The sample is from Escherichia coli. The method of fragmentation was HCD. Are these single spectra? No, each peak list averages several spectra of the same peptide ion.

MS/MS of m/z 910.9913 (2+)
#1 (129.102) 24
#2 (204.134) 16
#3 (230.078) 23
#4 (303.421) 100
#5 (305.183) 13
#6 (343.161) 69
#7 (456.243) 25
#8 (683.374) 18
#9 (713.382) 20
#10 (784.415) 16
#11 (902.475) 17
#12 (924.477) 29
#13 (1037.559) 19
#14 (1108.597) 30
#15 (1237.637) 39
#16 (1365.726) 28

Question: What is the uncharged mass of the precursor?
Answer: M = (m/z − 1.00728) × 2 = 1819.968 Da.

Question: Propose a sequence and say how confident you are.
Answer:
  NDLLKEALSYLANATGK | very high

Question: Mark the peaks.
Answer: 204.134 (y2) | 305.183 (y3) | 924.477 (y9) | 1037.559 (y10) | 1108.597 (y11) | 1237.637 (y12) | 1365.726 (y13) | 683.374 (y13^2+) | 230.078 (b2) | 343.161 (b3) | 456.243 (b4) | 713.382 (b6) | 784.415 (b7) | 129.102 (y1-H2O) | 902.475 (precursor-NH3^2+)

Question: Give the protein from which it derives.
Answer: Protein YhjJ (yhjJ, P37648), residues 132 to 148.

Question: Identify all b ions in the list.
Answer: b2, b3, b4, b6 and b7.